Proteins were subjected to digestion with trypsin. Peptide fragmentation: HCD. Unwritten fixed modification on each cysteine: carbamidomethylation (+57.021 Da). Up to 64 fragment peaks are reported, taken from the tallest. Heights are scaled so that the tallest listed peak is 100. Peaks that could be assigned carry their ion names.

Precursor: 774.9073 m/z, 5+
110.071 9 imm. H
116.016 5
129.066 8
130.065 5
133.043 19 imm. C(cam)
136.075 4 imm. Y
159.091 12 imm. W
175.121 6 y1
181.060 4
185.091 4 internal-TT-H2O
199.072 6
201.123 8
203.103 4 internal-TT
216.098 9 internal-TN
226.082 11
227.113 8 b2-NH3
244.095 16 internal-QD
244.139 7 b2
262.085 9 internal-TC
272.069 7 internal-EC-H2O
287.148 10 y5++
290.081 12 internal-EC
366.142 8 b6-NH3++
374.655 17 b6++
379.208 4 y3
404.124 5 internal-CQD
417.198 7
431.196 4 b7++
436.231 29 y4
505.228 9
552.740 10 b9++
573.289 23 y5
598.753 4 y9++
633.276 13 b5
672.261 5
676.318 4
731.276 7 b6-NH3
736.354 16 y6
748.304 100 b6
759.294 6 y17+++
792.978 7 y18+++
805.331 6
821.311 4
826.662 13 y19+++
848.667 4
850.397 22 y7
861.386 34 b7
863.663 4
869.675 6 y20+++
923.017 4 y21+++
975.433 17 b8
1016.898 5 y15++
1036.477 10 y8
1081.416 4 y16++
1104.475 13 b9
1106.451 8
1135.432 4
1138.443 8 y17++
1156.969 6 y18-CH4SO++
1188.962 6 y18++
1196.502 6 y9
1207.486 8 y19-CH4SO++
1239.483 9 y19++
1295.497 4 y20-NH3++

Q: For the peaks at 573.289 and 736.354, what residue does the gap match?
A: The difference is 163.065, which corresponds to tyrosine (Y), residue mass 163.063.

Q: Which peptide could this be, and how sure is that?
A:
  SRTCQDINECETTNECREDEM(+15.99)CWNYHGGFR (prob. 0.99)